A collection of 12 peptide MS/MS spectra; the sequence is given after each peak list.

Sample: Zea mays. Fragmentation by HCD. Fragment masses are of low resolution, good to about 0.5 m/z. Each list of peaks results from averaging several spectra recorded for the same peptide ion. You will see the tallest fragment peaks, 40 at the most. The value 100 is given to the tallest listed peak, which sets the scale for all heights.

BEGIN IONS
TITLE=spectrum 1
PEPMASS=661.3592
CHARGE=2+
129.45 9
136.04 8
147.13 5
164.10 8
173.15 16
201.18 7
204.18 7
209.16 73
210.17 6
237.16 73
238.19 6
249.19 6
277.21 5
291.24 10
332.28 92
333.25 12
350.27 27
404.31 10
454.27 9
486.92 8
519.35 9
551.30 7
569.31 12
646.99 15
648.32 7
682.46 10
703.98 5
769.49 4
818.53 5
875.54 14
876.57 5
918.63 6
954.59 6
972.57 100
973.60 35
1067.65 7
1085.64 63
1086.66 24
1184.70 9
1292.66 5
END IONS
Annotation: 147.13 -> y1, 204.18 -> y2, 291.24 -> y3, 404.31 -> y4, 519.35 -> y5, 648.32 -> y6, 818.53 -> y8, 875.54 -> y9, 972.57 -> y10, 486.92 -> y10^2, 1085.64 -> y11, 1184.70 -> y12, 237.16 -> b2, 350.27 -> b3, 918.63 -> b9, 954.59 -> y10-H2O, 1067.65 -> y11-H2O, 332.28 -> b3-H2O, 209.16 -> a2, 876.57 -> y9 13C, 973.60 -> y10 13C, 1086.66 -> y11 13C
Putative peptide: HVLPGGIEDLSGK
Probability correct: 0.99
Alternatives: nothing close
Calculated monoisotopic mass: 1320.7038 Da
Explained intensity: 80%
Residues the ladder does not order: G6-I7

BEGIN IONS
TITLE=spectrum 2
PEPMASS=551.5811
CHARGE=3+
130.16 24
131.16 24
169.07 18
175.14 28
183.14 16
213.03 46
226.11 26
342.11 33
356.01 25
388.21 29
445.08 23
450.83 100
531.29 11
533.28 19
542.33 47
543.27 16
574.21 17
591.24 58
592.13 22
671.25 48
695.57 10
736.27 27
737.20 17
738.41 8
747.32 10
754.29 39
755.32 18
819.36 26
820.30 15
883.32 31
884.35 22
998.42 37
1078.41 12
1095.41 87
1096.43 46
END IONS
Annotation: 591.24 -> y5, 754.29 -> y6, 883.32 -> y7, 998.42 -> y8, 1095.41 -> y9, 574.21 -> y5-NH3, 736.27 -> y6-H2O, 1078.41 -> y9-NH3, 592.13 -> y5 13C, 737.20 -> y6-H2O 13C, 755.32 -> y6 13C, 884.35 -> y7 13C, 1096.43 -> y9 13C
Putative peptide: LAEEDPDEYSNKDK
Probability correct: 0.90
Alternatives: nothing close
Calculated monoisotopic mass: 1651.7213 Da
Explained intensity: 42%
Residues the ladder does not order: L1-D5, S10-K14

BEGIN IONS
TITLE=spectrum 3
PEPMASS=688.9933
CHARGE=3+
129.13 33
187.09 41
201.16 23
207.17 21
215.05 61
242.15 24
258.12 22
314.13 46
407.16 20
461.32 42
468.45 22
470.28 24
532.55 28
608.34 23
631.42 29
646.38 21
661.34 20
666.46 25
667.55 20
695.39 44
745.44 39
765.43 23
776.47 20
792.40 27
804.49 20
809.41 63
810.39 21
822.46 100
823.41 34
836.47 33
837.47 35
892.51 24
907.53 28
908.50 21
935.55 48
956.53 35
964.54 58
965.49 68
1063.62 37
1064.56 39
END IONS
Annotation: 461.32 -> y4, 608.34 -> y5, 695.39 -> y6, 809.41 -> y7, 956.53 -> y8, 666.46 -> b7, 765.43 -> b8, 822.46 -> b9, 935.55 -> b10, 468.45 -> b10^2, 258.12 -> y2-H2O, 804.49 -> b9-H2O, 129.13 -> a2 or y1-H2O, 792.40 -> y7-NH3 or y15-H2O^2, 810.39 -> y7 13C, 823.41 -> b9 13C
Putative peptide: GVLGHSDVGLSSFNSM[Oxidation]GQEK
Probability correct: 0.90
Alternatives: nothing close
Calculated monoisotopic mass: 2063.9582 Da
Explained intensity: 43%
Residues the ladder does not order: G1-D7, G17-K20

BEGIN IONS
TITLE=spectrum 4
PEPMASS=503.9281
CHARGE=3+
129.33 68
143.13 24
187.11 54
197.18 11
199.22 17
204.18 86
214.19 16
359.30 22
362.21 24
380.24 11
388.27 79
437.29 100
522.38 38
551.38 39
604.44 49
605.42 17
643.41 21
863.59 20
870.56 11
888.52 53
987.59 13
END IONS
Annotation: 204.18 -> y2, 604.44 -> y5, 863.59 -> y8, 437.29 -> b4, 129.33 -> y1-H2O, 388.27 -> y3-H2O, 888.52 -> b9-H2O, 987.59 -> b10-H2O, 143.13 -> a2, 522.38 -> a5, 605.42 -> y5 13C
Putative peptide: IGHELPDGSVVW[Oxidation]GK
Probability correct: 0.90
Alternatives: nothing close
Calculated monoisotopic mass: 1508.7623 Da
Explained intensity: 71%
Residues the ladder does not order: I1-E4, L5-P6, D7-S9, V10-W12, G13-K14

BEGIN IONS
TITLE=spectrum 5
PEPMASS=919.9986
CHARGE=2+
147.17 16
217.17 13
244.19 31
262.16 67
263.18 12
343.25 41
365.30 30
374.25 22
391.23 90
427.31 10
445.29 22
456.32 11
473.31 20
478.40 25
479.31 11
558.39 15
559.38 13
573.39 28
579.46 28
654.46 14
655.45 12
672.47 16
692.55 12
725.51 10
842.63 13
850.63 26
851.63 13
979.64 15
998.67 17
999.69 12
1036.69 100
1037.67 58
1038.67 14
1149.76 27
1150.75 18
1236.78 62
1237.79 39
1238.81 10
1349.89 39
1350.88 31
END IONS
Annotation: 147.17 -> y1, 365.30 -> y3, 478.40 -> y4, 579.46 -> y5, 692.55 -> y6, 850.63 -> y8, 979.64 -> y9, 1036.69 -> y10, 1149.76 -> y11, 1236.78 -> y12, 1349.89 -> y13, 262.16 -> b2, 391.23 -> b3, 244.19 -> b2-H2O, 374.25 -> b3-NH3, 473.31 -> b4-NH3, 672.47 -> b6-H2O, 842.63 -> b8-H2O, 851.63 -> y8 13C, 1037.67 -> y10 13C, 1150.75 -> y11 13C, 1237.79 -> y12 13C, 1350.88 -> y13 13C
Putative peptide: FNEVLSIGEGTLTIAFK
Probability correct: 0.99
Alternatives: nothing close
Calculated monoisotopic mass: 1837.9826 Da
Explained intensity: 75%
Residues the ladder does not order: F1-N2, G10-T11, A15-F16

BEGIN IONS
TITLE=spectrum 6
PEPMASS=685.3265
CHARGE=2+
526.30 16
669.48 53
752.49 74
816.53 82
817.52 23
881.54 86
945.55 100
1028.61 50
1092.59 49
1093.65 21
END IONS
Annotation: 669.48 -> y6, 816.53 -> y7, 945.55 -> y8, 1092.59 -> y9, 526.30 -> a5, 817.52 -> y7 13C, 1093.65 -> y9 13C
Putative peptide: GGYFEM[Oxidation]TNLPPK
Probability correct: 0.90
Alternatives: nothing close
Calculated monoisotopic mass: 1368.6384 Da
Explained intensity: 62%
Residues the ladder does not order: G1-Y3, T7-K12

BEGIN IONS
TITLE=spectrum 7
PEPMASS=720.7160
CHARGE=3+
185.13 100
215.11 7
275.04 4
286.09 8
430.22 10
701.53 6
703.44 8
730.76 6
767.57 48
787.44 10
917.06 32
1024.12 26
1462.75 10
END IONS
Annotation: 787.44 -> y7, 703.44 -> y12^2, 1462.75 -> y13, 767.57 -> y14^2, 917.06 -> y16^2, 1024.12 -> y18^2, 185.13 -> a2
Putative peptide: IVDWLAGNFKNDEGIDLLK
Probability correct: 0.90
Alternatives: nothing close
Calculated monoisotopic mass: 2159.1263 Da
Explained intensity: 85%
Residues the ladder does not order: V2-D3, W4-L5, N8-D12, E13-K19

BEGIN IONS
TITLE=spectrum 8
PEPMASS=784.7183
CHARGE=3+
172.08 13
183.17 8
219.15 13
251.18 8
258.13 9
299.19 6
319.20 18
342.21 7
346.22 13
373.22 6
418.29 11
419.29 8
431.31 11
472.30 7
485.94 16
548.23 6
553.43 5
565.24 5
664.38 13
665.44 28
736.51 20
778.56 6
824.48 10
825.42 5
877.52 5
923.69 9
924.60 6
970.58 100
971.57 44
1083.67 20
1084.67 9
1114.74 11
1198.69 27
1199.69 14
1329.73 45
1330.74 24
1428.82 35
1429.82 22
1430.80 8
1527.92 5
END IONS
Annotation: 665.44 -> y5, 736.51 -> y6, 970.58 -> y8, 485.94 -> y8^2, 1083.67 -> y9, 1198.69 -> y10, 1329.73 -> y11, 1428.82 -> y12, 1527.92 -> y13, 548.23 -> y14^3, 923.69 -> y16^2, 258.13 -> y2-H2O, 971.57 -> y8 13C, 1084.67 -> y9 13C, 1199.69 -> y10 13C, 1330.74 -> y11 13C, 1429.82 -> y12 13C
Putative peptide: FLDMFGNVVMDIPHALFEEK
Probability correct: 0.90
Alternatives: nothing close
Calculated monoisotopic mass: 2351.1330 Da
Explained intensity: 68%
Residues the ladder does not order: F1-M4, F5-G6, P13-H14, L16-K20

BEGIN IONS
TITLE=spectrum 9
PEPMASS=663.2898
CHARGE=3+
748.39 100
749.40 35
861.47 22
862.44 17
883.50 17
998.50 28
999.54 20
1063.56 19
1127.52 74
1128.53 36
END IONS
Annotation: 748.39 -> y7, 861.47 -> y8, 883.50 -> b8, 998.50 -> b9, 1127.52 -> b10, 999.54 -> b9 13C, 1128.53 -> b10 13C
Putative peptide: HGLAM[Oxidation]EIDDEIAADDNDK
Probability correct: 0.90
Alternatives: nothing close
Calculated monoisotopic mass: 1986.8477 Da
Explained intensity: 81%
Residues the ladder does not order: H1-D8, A12-K18

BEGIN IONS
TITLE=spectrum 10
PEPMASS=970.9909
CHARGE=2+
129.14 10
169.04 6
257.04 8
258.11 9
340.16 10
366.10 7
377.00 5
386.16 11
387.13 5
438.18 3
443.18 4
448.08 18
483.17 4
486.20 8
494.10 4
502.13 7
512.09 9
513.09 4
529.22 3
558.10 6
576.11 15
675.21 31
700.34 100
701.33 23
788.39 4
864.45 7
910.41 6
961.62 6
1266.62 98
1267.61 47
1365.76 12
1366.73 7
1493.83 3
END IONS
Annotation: 700.34 -> y6, 529.22 -> y9^2, 1266.62 -> y11, 1365.76 -> y12, 1493.83 -> y13, 377.00 -> b4, 448.08 -> b5, 576.11 -> b6, 675.21 -> b7, 257.04 -> y2-H2O, 258.11 -> y2-NH3, 386.16 -> y3-NH3, 910.41 -> y8-NH3, 558.10 -> b6-H2O, 129.14 -> y1-H2O or y2-H2O^2, 701.33 -> y6 13C, 1267.61 -> y11 13C, 1366.73 -> y12 13C
Putative peptide: GDM[Oxidation]GAQVPLEQVPSIQQK
Probability correct: 0.90
Alternatives: nothing close
Calculated monoisotopic mass: 1939.9673 Da
Explained intensity: 82%
Residues the ladder does not order: G1-G4, P8-L9, E10-V12, P13-K18

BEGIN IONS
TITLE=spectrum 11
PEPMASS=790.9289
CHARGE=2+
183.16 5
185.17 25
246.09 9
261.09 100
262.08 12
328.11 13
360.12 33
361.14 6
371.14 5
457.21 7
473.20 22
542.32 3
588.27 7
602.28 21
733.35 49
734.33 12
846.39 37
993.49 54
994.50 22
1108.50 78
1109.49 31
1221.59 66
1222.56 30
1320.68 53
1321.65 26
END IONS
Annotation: 246.09 -> y2, 602.28 -> y5, 733.35 -> y6, 846.39 -> y7, 993.49 -> y8, 1108.50 -> y9, 1221.59 -> y10, 1320.68 -> y11, 261.09 -> b2, 360.12 -> b3, 588.27 -> b5, 473.20 -> y4 or b4, 361.14 -> b3 13C, 734.33 -> y6 13C, 994.50 -> y8 13C, 1109.49 -> y9 13C, 1321.65 -> y11 13C
Putative peptide: FIVLDFLMENLAR
Probability correct: 0.99
Alternatives: nothing close
Calculated monoisotopic mass: 1579.8432 Da
Explained intensity: 86%
Residues the ladder does not order: F1-I2, E9-L11, A12-R13

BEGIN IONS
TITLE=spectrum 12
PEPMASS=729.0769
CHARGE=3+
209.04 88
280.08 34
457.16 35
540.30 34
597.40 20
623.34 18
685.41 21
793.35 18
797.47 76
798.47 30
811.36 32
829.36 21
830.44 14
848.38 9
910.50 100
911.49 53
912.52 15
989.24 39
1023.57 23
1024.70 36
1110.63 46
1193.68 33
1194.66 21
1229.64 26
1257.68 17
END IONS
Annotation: 457.16 -> y4, 797.47 -> y7, 910.50 -> y8, 1023.57 -> y9, 1110.63 -> y10, 1257.68 -> y11, 989.24 -> y18^2, 1024.70 -> y19^2, 209.04 -> b2, 280.08 -> b3, 540.30 -> b5, 829.36 -> b8, 623.34 -> b6-H2O, 811.36 -> b8-H2O, 798.47 -> y7 13C, 830.44 -> b8 13C, 911.49 -> y8 13C
Putative peptide: HAALFTSTVM[Oxidation]SLLLARPNVK
Probability correct: 0.99
Alternatives: nothing close
Calculated monoisotopic mass: 2184.2089 Da
Explained intensity: 81%
Residues the ladder does not order: L4-F5, T6-T8, L14-R16, P17-K20